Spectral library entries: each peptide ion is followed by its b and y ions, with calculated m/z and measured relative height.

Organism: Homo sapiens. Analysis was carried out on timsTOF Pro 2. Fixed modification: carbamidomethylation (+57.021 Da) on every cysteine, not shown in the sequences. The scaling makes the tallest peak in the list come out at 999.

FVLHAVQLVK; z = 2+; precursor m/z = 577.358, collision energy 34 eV
246.181	85	y2
487.324	692	y4
497.287	555	b4
568.324	640	b5
657.429	444	y6
667.393	999	b6
794.488	461	y7
795.451	418	b7
907.572	794	y8
908.535	470	b8

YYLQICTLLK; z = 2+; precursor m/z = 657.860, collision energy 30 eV
260.197	999	y2
327.134	717	b2
373.281	748	y3
440.218	779	b3
474.329	55	y4
568.277	349	b4
634.359	968	y5
681.361	337	b5
747.443	650	y6
841.391	362	b6
875.502	809	y7
942.439	110	b7
988.586	975	y8

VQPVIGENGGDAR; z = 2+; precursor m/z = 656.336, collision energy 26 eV
228.134	214	b2
246.156	225	y2
325.187	203	b3
424.255	199	b4
475.226	231	y5
537.340	181	b5
589.269	140	y6
594.361	186	b6
718.311	104	y7
723.404	163	b7
775.333	211	y8
888.417	317	y9
987.485	203	y10
1066.516	56	b11
1084.538	999	y11

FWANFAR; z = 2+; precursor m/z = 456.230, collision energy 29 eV
334.155	158	b2
393.224	158	y3
405.192	139	b3
507.267	300	y4
519.235	48	b4
578.305	999	y5
764.384	284	y6

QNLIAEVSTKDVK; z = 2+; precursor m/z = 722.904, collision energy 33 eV
356.193	999	b3
361.208	972	y3
489.303	725	y4
590.351	835	y5
677.383	835	y6
768.425	807	b7
776.451	554	y7
855.457	445	b8
905.494	739	y8
976.531	657	y9
1089.615	684	y10
1199.627	903	b11
1202.699	417	y11

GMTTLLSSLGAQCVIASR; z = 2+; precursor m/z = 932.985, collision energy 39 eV
262.151	518	y2
333.188	966	y3
446.272	745	y4
504.249	492	b5
545.341	870	y5
617.333	584	b6
704.365	114	b7
705.371	455	y6
791.397	371	b8
833.430	452	y7
904.467	371	y8
904.481	323	b9
961.488	999	y9
961.502	727	b10
1032.539	275	b11
1074.572	261	y10
1160.598	367	b12
1161.604	294	y11
1248.636	275	y12
1320.629	224	b13
1361.721	246	y13
1419.697	206	b14
1532.781	290	b15
1575.852	338	y15

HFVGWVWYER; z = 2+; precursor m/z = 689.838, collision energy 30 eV
285.135	595	b2
384.203	999	b3
627.304	354	b5
653.304	325	y4
726.372	820	b6
752.373	450	y5
912.452	558	b7
938.452	296	y6
995.473	579	y7
1075.515	533	b8
1094.542	612	y8
1204.557	416	b9
1241.610	487	y9

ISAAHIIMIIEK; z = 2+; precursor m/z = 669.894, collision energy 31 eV
389.239	707	y3
480.257	659	b5
593.341	430	b6
633.364	430	y5
706.425	494	b7
746.448	696	y6
837.465	999	b8
859.532	611	y7
950.549	903	b9
996.591	553	y8
1063.633	701	b10
1138.665	600	y10
1192.676	282	b11